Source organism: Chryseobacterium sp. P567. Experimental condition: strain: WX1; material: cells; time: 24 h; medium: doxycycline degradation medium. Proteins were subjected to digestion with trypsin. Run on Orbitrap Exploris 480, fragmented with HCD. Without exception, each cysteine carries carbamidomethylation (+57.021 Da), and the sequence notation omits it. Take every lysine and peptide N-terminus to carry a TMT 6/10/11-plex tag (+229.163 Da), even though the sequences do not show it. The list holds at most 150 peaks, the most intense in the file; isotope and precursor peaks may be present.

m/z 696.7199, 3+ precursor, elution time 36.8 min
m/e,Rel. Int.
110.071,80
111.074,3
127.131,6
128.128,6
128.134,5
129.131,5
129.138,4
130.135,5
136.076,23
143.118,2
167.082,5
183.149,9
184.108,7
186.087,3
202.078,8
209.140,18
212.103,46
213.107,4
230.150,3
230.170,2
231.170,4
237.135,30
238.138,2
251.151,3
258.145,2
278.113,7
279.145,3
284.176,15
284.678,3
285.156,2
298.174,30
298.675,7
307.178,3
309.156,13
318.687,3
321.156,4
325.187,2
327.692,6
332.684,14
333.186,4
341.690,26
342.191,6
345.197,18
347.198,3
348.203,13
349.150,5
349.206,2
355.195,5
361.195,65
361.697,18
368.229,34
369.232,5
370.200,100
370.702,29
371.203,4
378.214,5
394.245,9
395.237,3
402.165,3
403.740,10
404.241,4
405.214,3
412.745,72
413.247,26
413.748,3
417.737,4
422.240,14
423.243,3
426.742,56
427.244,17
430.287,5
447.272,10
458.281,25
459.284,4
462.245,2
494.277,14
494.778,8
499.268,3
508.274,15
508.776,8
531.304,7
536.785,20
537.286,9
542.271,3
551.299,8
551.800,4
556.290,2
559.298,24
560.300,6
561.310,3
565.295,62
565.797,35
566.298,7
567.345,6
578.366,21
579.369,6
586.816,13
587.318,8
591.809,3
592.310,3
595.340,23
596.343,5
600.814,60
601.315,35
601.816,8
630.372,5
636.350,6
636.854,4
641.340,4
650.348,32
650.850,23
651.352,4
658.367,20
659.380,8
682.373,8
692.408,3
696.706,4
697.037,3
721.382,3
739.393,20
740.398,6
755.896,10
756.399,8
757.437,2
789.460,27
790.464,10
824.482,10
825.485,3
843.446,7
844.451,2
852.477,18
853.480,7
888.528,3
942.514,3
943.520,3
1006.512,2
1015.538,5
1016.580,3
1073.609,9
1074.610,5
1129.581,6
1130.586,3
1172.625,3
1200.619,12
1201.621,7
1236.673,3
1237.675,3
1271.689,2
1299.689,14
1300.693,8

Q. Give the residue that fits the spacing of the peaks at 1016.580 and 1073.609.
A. Difference 57.029, in line with glycine (G) (residue mass 57.021).

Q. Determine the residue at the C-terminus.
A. The residue is leucine or isoleucine (L/I).

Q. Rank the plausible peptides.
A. DLHSGLYGGAVPNPIHVL
ID confidence: 99%
Could also be: -

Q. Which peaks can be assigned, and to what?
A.
231.170	y2
368.229	y3
578.366	y5
692.408	y6
789.460	y7
395.237	y7^2
888.528	y8
1016.580	y10
1073.609	y11
1236.673	y12
345.197	b1
458.281	b2
595.340	b3
298.174	b3^2
682.373	b4
341.690	b4^2
739.393	b5
370.200	b5^2
852.477	b6
426.742	b6^2
1015.538	b7
508.274	b7^2
536.785	b8^2
1129.581	b9
565.295	b9^2
1200.619	b10
600.814	b10^2
1299.689	b11
650.348	b11^2
755.896	b13^2
332.684	b4-H2O^2
721.382	b5-H2O
361.195	b5-H2O^2
417.737	b6-H2O^2
499.268	b7-H2O^2
556.290	b9-H2O^2
591.809	b10-H2O^2
641.340	b11-H2O^2
430.287	a2
567.345	a3
824.482	a6
1172.625	a10
1271.689	a11
184.108	internal PN-CO
186.087	internal GGA
209.140	internal HV-CO
212.103	internal PN
237.135	internal HV
251.151	internal LH
258.145	internal SGL
278.113	internal YGG
285.156	internal GGAV
309.156	internal PNP
325.187	internal NPI
348.203	internal PIH
349.150	internal YGGA
422.240	internal PNPI
447.272	internal PIHV
462.245	internal NPIH
559.298	internal PNPIH
658.367	internal PNPIHV
110.071	imm. H
136.076	imm. Y
230.170	whole tag
127.131	reporter ion
128.128	reporter ion
128.134	reporter ion
129.131	reporter ion
129.138	reporter ion
130.135	reporter ion
111.074	imm. H iso1
213.107	internal PN iso1
238.138	internal HV iso1
298.675	b3^2 iso1
333.186	b4-H2O^2 iso1
342.191	b4^2 iso1
349.206	internal PIH iso1
361.697	b5-H2O^2 iso1
369.232	y3 iso1
370.702	b5^2 iso1
371.203	b5^2 iso2
423.243	internal PNPI iso1
427.244	b6^2 iso1
459.284	b2 iso1
508.776	b7^2 iso1
537.286	b8^2 iso1
560.300	internal PNPIH iso1
565.797	b9^2 iso1
566.298	b9^2 iso2
579.369	y5 iso1
592.310	b10-H2O^2 iso1
596.343	b3 iso1
601.315	b10^2 iso1
601.816	b10^2 iso2
650.850	b11^2 iso1
651.352	b11^2 iso2
740.398	b5 iso1
756.399	b13^2 iso1
790.464	y7 iso1
825.485	a6 iso1
853.480	b6 iso1
1074.610	y11 iso1
1130.586	b9 iso1
1201.621	b10 iso1
1237.675	y12 iso1
1300.693	b11 iso1

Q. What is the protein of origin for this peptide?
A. Peptidase dimerization domain protein (AOB46_13025, A0A0N1KSZ0, Chryseobacterium indologenes), residues 216 to 233 (shared; other genes: 5).